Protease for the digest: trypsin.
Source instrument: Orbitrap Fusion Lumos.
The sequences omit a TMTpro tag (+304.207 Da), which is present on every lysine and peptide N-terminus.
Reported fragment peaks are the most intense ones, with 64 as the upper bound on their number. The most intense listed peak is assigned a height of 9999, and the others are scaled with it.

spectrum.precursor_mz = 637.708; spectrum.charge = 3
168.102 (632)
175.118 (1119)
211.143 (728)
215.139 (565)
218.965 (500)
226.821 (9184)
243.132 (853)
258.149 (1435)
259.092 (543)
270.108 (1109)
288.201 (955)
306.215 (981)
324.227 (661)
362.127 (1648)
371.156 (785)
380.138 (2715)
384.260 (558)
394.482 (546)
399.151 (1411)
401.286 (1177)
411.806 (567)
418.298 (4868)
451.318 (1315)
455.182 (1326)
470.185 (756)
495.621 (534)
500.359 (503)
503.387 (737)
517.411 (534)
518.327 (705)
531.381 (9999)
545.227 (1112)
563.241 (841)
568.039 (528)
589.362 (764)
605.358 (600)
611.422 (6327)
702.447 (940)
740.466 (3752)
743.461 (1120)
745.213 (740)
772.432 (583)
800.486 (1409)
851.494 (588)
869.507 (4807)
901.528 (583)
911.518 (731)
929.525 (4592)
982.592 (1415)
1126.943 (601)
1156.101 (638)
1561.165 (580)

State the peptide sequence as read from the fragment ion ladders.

The neutral mass is 1910.102 Da for the 3+ precursor at m/z 637.708.

Take water plus a proton (19.018) as the start and read the y series from the C-terminus:
y1 175.118: +156.100 = R
y2 288.201: +113.083 = L/I
y3 401.286: +113.085 = L/I
y5 611.422: +210.136 = a gap consistent with L/I + P
y6 740.466: +129.044 = E
y7 869.507: +129.041 = E
y8 982.592: +113.085 = L/I
Mass difference, last y ion to MH+: 928.52 = a stretch that the mass alone does not identify

b ions in order from the N-terminus, measured from a proton (1.007):
b1 418.298: +417.291 = L/I with the terminal +304.21
b2 531.381: +113.083 = L/I
b4 743.461: +212.080 = a gap consistent with D + P
b5 800.486: +57.025 = G
b6 929.525: +129.039 = E

Reading, N- to C-terminus: LL[212.080]GELEE[210.136]LLR (unresolved stretches are given as masses). Read L as L or I.

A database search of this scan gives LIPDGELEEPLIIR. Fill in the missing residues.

PD accounts for the 212.080 gap (calc. 212.080).
PL accounts for the 210.136 gap (calc. 210.137).
The whole peptide comes to 1910.105 Da, against 1910.102 measured.

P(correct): 99%
What each peak is: 175.118: y1 | 211.143: internal IP | 215.139: internal EL-CO | 243.132: internal EL | 259.092: internal EE | 270.108: internal PDG | 288.201: y2 | 306.215: y5 2+ | 324.227: internal PLI | 384.260: y3-NH3 | 399.151: internal PDGE | 401.286: y3 | 418.298: b1 | 503.387: a2 | 531.381: b2 | 611.422: y5 | 740.466: y6 | 743.461: b4 | 800.486: b5 | 851.494: y7-H2O | 869.507: y7 | 901.528: a6 | 911.518: b6-H2O | 929.525: b6 | 982.592: y8